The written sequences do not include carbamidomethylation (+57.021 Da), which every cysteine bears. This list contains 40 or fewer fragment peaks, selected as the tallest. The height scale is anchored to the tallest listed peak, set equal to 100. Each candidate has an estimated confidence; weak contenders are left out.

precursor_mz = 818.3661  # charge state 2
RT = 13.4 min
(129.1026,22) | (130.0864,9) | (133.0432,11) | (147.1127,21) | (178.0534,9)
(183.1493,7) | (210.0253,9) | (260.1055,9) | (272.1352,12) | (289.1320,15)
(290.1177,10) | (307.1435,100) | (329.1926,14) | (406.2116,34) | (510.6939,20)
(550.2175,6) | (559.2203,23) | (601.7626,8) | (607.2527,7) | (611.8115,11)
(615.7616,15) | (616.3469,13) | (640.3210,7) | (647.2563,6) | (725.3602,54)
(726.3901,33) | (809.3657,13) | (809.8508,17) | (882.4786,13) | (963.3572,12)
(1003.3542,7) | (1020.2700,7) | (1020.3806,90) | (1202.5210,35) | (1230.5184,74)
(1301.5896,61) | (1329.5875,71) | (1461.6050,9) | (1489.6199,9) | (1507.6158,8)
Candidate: RDSCQGDSGGPLVCK
Reliability: confident
Molecular formula: C63H106N22O25S2
Calculated mass: 1634.7141 Da
Precursor error: +2.2 ppm
Bond coverage: 8 of 14
Ion assignments: {"y1-18": 129.1026, "y1-17": 130.0864, "immonium C(cam)": 133.0432, "y1": 147.1127, "internal-VC": 260.1055, "b2": 272.1352, "y2-18": 289.1320, "y2-17": 290.1177, "y2": 307.1435, "y3": 406.2116, "b10^2": 510.6939, "b11-18^2": 550.2175, "b11^2": 559.2203, "b12-17^2": 607.2527, "b12^2": 615.7616, "y5": 616.3469, "b5": 647.2563, "p-18^2": 809.3657, "p-17^2": 809.8508, "b9": 963.3572, "b10-17": 1003.3542, "b10": 1020.3806, "a12": 1202.5210, "b12": 1230.5184, "a13": 1301.5896, "b13": 1329.5875, "y14-18": 1461.6050, "b14": 1489.6199}

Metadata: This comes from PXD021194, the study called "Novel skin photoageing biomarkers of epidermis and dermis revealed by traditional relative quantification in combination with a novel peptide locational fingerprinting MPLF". The sample was obtained from Homo sapiens. Proteolysis was carried out with trypsin. Recorded on Q Exactive.